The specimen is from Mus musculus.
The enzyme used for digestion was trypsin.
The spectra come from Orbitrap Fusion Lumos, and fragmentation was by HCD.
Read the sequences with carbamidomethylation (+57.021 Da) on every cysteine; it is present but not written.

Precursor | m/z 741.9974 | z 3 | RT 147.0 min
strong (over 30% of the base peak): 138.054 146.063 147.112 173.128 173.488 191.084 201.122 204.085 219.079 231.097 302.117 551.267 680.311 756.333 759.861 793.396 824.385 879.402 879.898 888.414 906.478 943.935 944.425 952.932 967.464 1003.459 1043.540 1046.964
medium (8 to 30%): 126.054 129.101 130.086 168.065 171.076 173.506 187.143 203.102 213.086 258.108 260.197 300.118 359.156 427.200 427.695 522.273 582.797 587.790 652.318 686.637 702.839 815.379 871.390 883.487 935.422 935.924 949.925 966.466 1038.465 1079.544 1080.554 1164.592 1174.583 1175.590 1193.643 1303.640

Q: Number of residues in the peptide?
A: It has 18 residues.

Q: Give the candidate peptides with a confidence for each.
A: MSTEQENTEMHLIECMLK
Confidence: 99%

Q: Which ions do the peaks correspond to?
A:
129.101	y1-18
130.086	y1-17
147.112	y1
191.084	a2
203.102	int. TE-28
213.086	int. TE-18
219.079	b2
231.097	int. TE
258.108	int. EQ
260.197	y2
302.117	b3-18
359.156	int. TEQ
522.273	y8^2+
551.267	y4
587.790	y9^2+
652.318	y10^2+
680.311	y5
702.839	y11^2+
759.861	y12^2+
793.396	y6
815.379	y13-18^2+
824.385	y13^2+
879.402	y14-18^2+
879.898	y14-17^2+
888.414	y14^2+
906.478	y7
943.935	y15-18^2+
944.425	y15-17^2+
952.932	y15^2+
1003.459	y16^2+
1038.465	y17-17^2+
1043.540	y8
1046.964	y17^2+
1174.583	y9
1175.590	y9 M+1
1303.640	y10

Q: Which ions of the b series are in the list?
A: b2.

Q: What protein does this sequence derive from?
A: Component of Sp100-rs (Csprs, Q99388), residues 10 to 27; number of other genes with the same peptide: 3.

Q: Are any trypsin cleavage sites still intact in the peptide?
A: No site was missed.

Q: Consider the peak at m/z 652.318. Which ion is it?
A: For m/z 652.318, the assignment is y10^2+: the last 10 residues (EMHLIECMLK), charge 2+.